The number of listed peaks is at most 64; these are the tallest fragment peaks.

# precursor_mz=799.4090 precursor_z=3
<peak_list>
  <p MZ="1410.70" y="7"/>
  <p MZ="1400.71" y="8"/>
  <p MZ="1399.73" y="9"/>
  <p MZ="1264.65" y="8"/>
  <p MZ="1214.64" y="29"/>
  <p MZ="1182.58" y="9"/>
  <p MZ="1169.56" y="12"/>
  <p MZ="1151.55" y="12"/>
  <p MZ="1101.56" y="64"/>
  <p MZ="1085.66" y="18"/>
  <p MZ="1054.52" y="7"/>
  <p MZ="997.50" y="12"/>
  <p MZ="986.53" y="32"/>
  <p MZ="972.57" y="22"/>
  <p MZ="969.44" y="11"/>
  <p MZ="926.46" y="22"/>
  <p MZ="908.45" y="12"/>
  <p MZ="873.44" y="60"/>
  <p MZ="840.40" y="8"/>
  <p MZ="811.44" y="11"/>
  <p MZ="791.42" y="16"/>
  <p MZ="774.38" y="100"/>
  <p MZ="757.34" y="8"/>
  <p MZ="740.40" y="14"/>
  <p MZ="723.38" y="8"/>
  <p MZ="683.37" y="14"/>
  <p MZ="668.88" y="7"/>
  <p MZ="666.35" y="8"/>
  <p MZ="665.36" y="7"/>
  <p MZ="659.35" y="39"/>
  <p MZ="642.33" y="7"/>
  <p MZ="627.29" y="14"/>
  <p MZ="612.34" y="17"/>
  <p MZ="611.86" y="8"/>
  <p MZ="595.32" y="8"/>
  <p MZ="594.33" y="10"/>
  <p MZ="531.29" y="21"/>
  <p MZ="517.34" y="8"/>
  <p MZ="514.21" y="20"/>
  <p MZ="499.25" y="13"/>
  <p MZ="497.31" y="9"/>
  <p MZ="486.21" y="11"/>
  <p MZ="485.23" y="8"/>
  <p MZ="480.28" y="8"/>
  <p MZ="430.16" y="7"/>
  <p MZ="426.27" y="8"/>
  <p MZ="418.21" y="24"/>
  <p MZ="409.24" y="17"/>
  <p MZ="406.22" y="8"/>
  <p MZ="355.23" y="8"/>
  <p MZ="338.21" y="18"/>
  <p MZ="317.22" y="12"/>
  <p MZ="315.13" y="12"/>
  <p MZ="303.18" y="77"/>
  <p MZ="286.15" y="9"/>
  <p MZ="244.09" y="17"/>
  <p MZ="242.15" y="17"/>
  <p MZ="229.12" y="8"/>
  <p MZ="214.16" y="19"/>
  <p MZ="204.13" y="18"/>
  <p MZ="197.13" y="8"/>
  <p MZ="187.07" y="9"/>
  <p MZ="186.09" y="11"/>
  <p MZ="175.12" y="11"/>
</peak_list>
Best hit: QILAADAGADAGQLDLVDQIDQR
ID confidence: 99%
Molecular formula: C100H166N30O38; Theoretical neutral mass: 2395.1979 Da; Precursor error: +3.0 ppm; Intensity explained: 74%; Cleavages seen: 20 of 22; Protein match: Zinc finger and BTB domain-containing protein 7A (ZBTB7A, O95365); Protein positions: 130-152; Species: Homo sapiens; Observed mass: 2395.205 Da; Order taken from the database: Q1-I2, D6-A7
Ions assigned: 175.12 is y(1) | 186.09 is GQ internal | 187.07 is AD internal | 214.16 is a(2) | 229.12 is LD internal | 242.15 is b(2) | 244.09 is DQ internal | 286.15 is y(2)-NH3 | 303.18 is y(2) | 315.13 is ADAG internal | 338.21 is b(3)-NH3 | 355.23 is b(3) | 409.24 is b(4)-NH3 | 418.21 is y(3) | 426.27 is b(4) | 480.28 is b(5)-NH3 | 485.23 is QIDQ internal | 497.31 is b(5) | 531.29 is y(4) | 594.33 is b(6)-H2O | 595.32 is b(6)-NH3 | 642.33 is y(5)-NH3 | 659.35 is y(5) | 665.36 is b(7)-H2O | 666.35 is b(7)-NH3 | 683.37 is b(7) | 740.40 is b(8) | 774.38 is y(6) | 811.44 is b(9) | 873.44 is y(7) | 908.45 is b(10)-H2O | 926.46 is b(10) | 986.53 is y(8) | 997.50 is b(11) | 1054.52 is b(12) | 1101.56 is y(9) | 1182.58 is b(13) | 1214.64 is y(10) | 1399.73 is y(12) | 1410.70 is b(15)
Further peaks fit a co-eluting peptide: DFNHINVELSLLGK [z=2] - 204.13 is y(2) | 317.22 is y(3) | 514.21 is b(4) | 517.34 is y(5) | 627.29 is b(5) | 840.40 is b(7) | 969.44 is b(8) | 972.57 is y(9) | 1085.66 is y(10) | 1169.56 is b(10)

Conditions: The analysed material came from Homo sapiens. The proteins underwent trypsin digestion. Peptide fragmentation: HCD.